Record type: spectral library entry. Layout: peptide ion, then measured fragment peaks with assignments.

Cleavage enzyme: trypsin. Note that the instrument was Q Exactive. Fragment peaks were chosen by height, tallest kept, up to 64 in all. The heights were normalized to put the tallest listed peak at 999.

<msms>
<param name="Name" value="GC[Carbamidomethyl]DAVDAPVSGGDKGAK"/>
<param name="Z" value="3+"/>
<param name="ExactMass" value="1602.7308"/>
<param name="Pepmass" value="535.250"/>
<mzs>2095.0642 1540.6736 1502.6927 1101.5566 1101.5521 1083.5524 986.5267 929.4475 915.4895 902.5065 897.4008 841.4268 818.4357 803.3637 789.4243 732.3278 719.3679 718.3306 702.3885 700.3414 632.3360 601.2729 592.2694 586.3293 574.2572 573.2633 505.3856 505.2763 505.2373 499.1515 418.2042 415.1936 415.0367 403.2656 401.1675 373.1360 359.0280 351.6984 347.1670 333.0858 299.0618 286.1402 284.1598 281.1957 257.1238 244.0984 242.0764 239.0949 230.1134 218.0592 215.1027 201.1233 201.0328 197.1284 190.0643 187.0710 175.1193 171.0911 159.0763 157.0613 143.1178 136.0755 130.0781 129.1019</mzs>
<intensities>78 126 118 134 77 86 231 294 999 90 149 111 178 123 114 219 666 118 236 178 122 125 125 121 180 120 221 74 208 134 266 72 215 166 87 86 95 70 169 164 619 196 118 77 83 80 191 95 96 182 73 89 149 128 73 183 337 302 172 81 226 141 173 246</intensities>
<ann>"" "" "" "" "y12" "" "y11" "" "y10" "" "" "" "y9" "" "" "" "y8" "" "" "" "y7" "" "" "" "" "" "" "" "" "" "" "" "" "y4" "int. DAVD" "" "" "" "" "b3" "" "int. DAV" "int. PVS" "" "" "" "" "" "" "b2" "" "y2-NH3" "" "" "a2" "" "" "" "" "" "" "" "" "y1-H2O"</ann>
</msms>
Chance of being right: 0.99

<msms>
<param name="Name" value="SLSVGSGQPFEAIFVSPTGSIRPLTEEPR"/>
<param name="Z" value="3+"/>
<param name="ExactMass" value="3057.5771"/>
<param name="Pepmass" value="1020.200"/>
<mzs>2858.4663 2771.4321 2672.3711 2654.3455 2615.3479 2528.3186 2510.2827 2471.2842 2453.2698 2400.2002 2343.2351 2325.2197 2299.2024 2246.1836 2099.1138 2072.0735 1970.0708 1899.0343 1785.9501 1768.9268 1638.8813 1621.8512 1539.8123 1522.7914 1514.7823 1510.7325 1452.7799 1435.7423 1397.6427 1374.6746 1181.5634 945.5244 841.4411 808.4922 724.4350 705.3590 698.3466 680.3359 608.2936 558.2908 550.2280 503.2507 500.2733 468.3169 452.2498 450.2627 445.2086 426.2346 415.1806 401.2150 390.1655 374.1707 369.2127 355.2343 341.2184 330.1409 312.1318 288.1556 272.1715 270.1446 255.1443 245.1277 229.1181 227.1017</mzs>
<intensities>63 38 314 37 110 168 10 47 53 12 999 34 13 57 63 56 145 84 150 14 42 11 109 24 11 20 31 21 24 11 11 29 23 12 14 13 11 13 28 13 10 11 11 11 11 14 23 12 16 22 39 13 37 22 11 12 12 31 127 63 11 12 13 33</intensities>
<ann>"y27" "y26" "y25" "y25-H2O" "y24" "y23" "" "y22" "y22-H2O" "" "y21" "y21-H2O" "" "y20" "y19" "" "y18" "y17" "y16" "y16-NH3" "y15" "y15-NH3" "y14" "y14-NH3" "" "" "y13" "y13-NH3" "" "" "" "" "y7" "" "" "int. PFEAIF" "b8-H2O" "" "" "int. PFEAI" "" "" "" "" "" "" "int. PFEA" "b5-H2O" "" "y3" "" "int. PFE" "b4-H2O" "" "" "int. GSGQ" "" "b3" "y2" "b3-H2O" "y2-NH3" "int. PF" "" "int. EP"</ann>
</msms>
Chance of being right: 0.99

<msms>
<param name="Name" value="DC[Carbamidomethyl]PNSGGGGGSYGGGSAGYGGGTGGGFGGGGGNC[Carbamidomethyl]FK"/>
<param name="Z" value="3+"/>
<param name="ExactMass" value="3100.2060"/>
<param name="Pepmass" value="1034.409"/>
<mzs>1663.6969 1623.7819 1606.6729 1443.6055 1425.6002 1425.5905 1386.5844 1329.5626 1311.5570 1272.5416 1171.4966 1154.4802 1114.4738 1057.4551 1000.4301 853.3619 850.8983 836.3324 835.4188 834.3400 816.3217 796.3406 775.3104 739.3177 722.2981 684.7902 682.2981 666.3564 662.2465 634.3399 625.2768 597.2634 573.2404 568.2545 567.2138 555.2759 532.2164 487.1613 481.2408 475.1918 459.1842 454.2120 453.2437 447.1981 427.2165 426.1719 418.1720 387.1625 369.1748 368.1555 353.1805 315.1654 312.1304 298.1422 297.1543 294.1813 281.1252 276.0641 273.1190 259.1111 255.1086 248.0698 241.1281 223.1176</mzs>
<intensities>161 73 47 500 87 131 156 145 40 167 580 54 341 275 292 999 37 52 86 74 79 330 41 293 50 48 152 78 39 36 120 136 49 60 42 78 48 40 103 51 67 139 112 39 53 39 46 51 272 215 47 76 52 124 93 67 45 124 64 56 53 44 51 119</intensities>
<ann>"y19" "" "y18" "y17" "y17-H2O" "" "y16" "y15" "y15-H2O" "y14" "y13" "" "y12" "y11" "y10" "y9" "" "y9-NH3" "" "" "" "y8" "" "y7" "" "y16-H2O++" "y6" "" "" "" "y5" "" "" "y4" "" "" "" "b4" "" "" "" "y3" "" "" "" "" "" "" "" "" "" "" "" "" "" "y2" "" "b2" "int. GGSA" "" "" "a2" "" ""</ann>
</msms>
Chance of being right: 0.99

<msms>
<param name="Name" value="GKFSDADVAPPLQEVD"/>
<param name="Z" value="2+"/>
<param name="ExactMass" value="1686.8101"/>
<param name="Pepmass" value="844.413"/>
<mzs>1326.6735 1297.5883 1270.5929 1198.6123 1085.5249 1056.5851 988.4729 922.4077 891.4208 873.4096 868.4421 820.3828 802.3720 797.4047 792.3528 790.4230 779.3897 735.4039 728.3613 721.3170 700.3508 664.3671 636.3737 636.3248 606.2878 565.2986 559.2365 537.3045 536.1992 535.2518 507.2934 481.1554 472.2037 468.2461 436.2554 387.2178 371.1922 357.1765 339.2024 325.2244 308.1967 293.2184 281.1971 277.1057 267.0827 258.1092 257.1975 243.1229 240.1101 233.1132 229.1180 211.1296 201.1236 186.1238 183.1133 175.1194 173.1287 169.0973 167.0813 159.0834 157.0968 136.0757 133.0859 120.0807</mzs>
<intensities>63 90 110 175 44 41 70 35 535 98 51 131 39 999 39 35 50 36 37 84 68 151 40 49 92 383 35 72 38 35 37 35 71 81 279 44 39 69 92 44 68 40 48 35 80 150 101 44 92 64 46 73 92 53 56 72 63 44 37 35 35 37 43 115</intensities>
<ann>"b13" "" "" "b12" "b11" "" "b10" "" "b9" "b9-H2O" "y8" "b8" "b8-H2O" "y7" "" "" "y7-H2O" "" "b14++" "b7" "y6" "int. PPLQEV" "" "" "b6" "int. PPLQE" "" "" "" "b5" "" "" "y4-H2O" "int. PLQE" "int. PPLQ" "" "int. LQE" "int. QEV" "int. PLQ" "" "int. PPL" "" "" "" "" "int. QE" "" "" "" "y2" "int. EV" "" "int. EV-CO" "b2" "" "" "" "b2-NH3" "" "" "" "" "" "Imm-F"</ann>
</msms>
Chance of being right: 0.99

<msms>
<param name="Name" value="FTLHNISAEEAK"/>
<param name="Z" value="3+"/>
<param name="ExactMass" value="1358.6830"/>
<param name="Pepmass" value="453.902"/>
<mzs>1028.5372 998.4899 861.4283 793.3836 754.4236 747.3848 722.3450 695.3287 661.3706 658.4105 634.3045 613.3094 600.3104 559.3428 553.4790 547.2704 523.3427 517.3705 514.7715 476.2345 471.2679 466.2405 446.2610 435.3328 417.1615 393.1876 386.7181 365.1929 354.2380 352.1978 349.7023 342.1919 340.2595 337.2122 331.2340 329.1818 322.2496 300.6584 291.6549 252.1090 251.1502 229.1175 227.1749 223.1549 218.1500 210.1481 209.1642 201.1230 200.1393 187.1442 176.1071 166.0605 159.0831 157.1335 155.1179 147.1128 136.0750 130.0856 129.1021 120.0807 115.0868 110.0716 103.0546 102.0552</mzs>
<intensities>29 97 96 34 27 42 80 37 46 21 116 27 19 50 40 49 37 49 24 31 37 31 47 999 29 26 48 37 73 37 31 38 37 68 41 33 147 19 19 41 61 20 36 21 128 29 60 37 43 30 103 23 24 35 24 128 44 89 146 503 20 127 30 56</intensities>
<ann>"" "y9" "y8" "" "" "y7" "" "" "" "" "y6" "b5" "" "" "" "y5" "" "" "" "y4" "" "int. TLHN" "" "" "int. SAEE" "" "" "y7-H2O++" "" "int. TLH" "" "" "" "" "" "y3-H2O" "" "" "" "" "" "" "" "" "y2" "" "" "y2-NH3" "y2-H2O" "" "" "" "" "" "" "y1" "" "y1-NH3" "y1-H2O" "Imm-F" "" "Imm-H" "" "Imm-E"</ann>
</msms>
Chance of being right: 0.99